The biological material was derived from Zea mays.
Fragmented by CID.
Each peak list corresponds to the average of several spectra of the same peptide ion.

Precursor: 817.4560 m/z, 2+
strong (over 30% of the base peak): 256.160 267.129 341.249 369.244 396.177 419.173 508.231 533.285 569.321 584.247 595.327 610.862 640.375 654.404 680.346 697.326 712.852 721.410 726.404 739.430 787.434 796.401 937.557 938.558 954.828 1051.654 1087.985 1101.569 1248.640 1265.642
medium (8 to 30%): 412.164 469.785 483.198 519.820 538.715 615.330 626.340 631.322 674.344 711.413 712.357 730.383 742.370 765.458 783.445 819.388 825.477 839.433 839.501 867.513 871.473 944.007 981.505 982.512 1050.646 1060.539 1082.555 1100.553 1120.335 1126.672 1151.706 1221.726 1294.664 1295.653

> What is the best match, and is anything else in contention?
IAAIPSSVVVLTSETF
Probability: 99%

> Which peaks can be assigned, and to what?
b3+ at 256.160; y2+ at 267.129; a4+ at 341.249; b4+ at 369.244; y3+ at 396.177; internal-TSET at 419.173; y4+ at 483.198; internal-PSSVVV at 569.321; y5+ at 584.247; b7+ at 640.375; y6+ at 697.326; b8-H2O+ at 721.410; b8+ at 739.430; y7+ at 796.401; b10+ at 937.557; b11+ at 1050.646; b12+ at 1151.706; y12+ at 1265.642

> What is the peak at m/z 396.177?
m/z 396.177 is identified as y3+, representing the last 3 residues (ETF), charge 1+.

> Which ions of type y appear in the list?
y2, y3, y4, y5, y6, y7 and y12.

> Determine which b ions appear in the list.
b3, b4, b7, b8, b10, b11 and b12.